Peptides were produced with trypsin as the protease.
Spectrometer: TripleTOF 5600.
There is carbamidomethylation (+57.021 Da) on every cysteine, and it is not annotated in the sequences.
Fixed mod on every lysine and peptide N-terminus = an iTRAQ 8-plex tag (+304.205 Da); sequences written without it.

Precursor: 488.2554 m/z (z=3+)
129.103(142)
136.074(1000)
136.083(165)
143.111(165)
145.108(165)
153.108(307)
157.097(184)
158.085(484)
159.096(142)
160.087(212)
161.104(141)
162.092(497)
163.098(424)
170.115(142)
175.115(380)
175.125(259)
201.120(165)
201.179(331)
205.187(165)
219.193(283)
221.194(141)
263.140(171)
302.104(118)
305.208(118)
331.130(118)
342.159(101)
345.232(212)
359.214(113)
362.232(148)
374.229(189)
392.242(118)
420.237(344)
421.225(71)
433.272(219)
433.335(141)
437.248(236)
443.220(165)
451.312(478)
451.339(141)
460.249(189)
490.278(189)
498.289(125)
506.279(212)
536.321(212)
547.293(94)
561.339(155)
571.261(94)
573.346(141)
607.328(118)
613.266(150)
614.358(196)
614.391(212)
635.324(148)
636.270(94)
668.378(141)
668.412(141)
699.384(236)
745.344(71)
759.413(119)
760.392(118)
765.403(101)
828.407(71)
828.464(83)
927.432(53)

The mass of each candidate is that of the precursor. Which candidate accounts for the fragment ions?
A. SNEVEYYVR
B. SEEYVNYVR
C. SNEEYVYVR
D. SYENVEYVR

C. Ion matches (b and y): 4 for A, 2 for B, 7 for C and 2 for D.

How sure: firm
Labelled peaks:
mz,ion
136.074,imm Y
175.115,y1+
305.208,whole tag
392.242,b1+
437.248,y3+
506.279,b2+
536.321,y4+
607.328,a3+
635.324,b3+
699.384,y5+
828.407,y6+
927.432,b5+